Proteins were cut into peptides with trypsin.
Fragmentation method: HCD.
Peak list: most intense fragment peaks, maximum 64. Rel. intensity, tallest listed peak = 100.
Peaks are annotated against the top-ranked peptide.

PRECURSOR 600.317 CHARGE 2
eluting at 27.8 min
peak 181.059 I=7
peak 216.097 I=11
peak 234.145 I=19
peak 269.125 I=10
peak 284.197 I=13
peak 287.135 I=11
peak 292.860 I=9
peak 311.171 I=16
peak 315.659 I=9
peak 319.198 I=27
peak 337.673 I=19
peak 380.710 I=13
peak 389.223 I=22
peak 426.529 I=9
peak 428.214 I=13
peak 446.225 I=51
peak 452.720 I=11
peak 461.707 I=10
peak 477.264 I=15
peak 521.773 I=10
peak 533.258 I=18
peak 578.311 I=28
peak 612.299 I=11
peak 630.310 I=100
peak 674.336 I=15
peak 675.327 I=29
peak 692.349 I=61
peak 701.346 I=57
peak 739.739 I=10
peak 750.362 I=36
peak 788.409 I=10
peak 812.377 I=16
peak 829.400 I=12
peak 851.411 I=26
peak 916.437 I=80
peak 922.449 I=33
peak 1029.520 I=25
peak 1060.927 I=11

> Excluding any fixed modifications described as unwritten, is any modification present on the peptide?
No modification to report.

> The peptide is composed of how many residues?
Peptide length = 12 residues.

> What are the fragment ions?
234.145 → y2 +SK
446.225 → y4 +PD
533.258 → y5 +S
630.310 → y6 +P
315.659 → y6++
701.346 → y7 +A
829.400 → y8 +Q
916.437 → y9 +S
1029.520 → y10 +I
284.197 → b3 +AVI
428.214 → y4-H2O
612.299 → y6-H2O
812.377 → y8-NH3
216.097 → internal-SQ
269.125 → internal-SQA-H2O
287.135 → internal-SQA

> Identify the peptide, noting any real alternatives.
{"AVISQAPSPDSK": "near certain"}

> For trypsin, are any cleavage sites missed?
No, none.

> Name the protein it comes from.
DUF3298 domain-containing protein (CT1080, Q8KDH0), residues 72 to 83.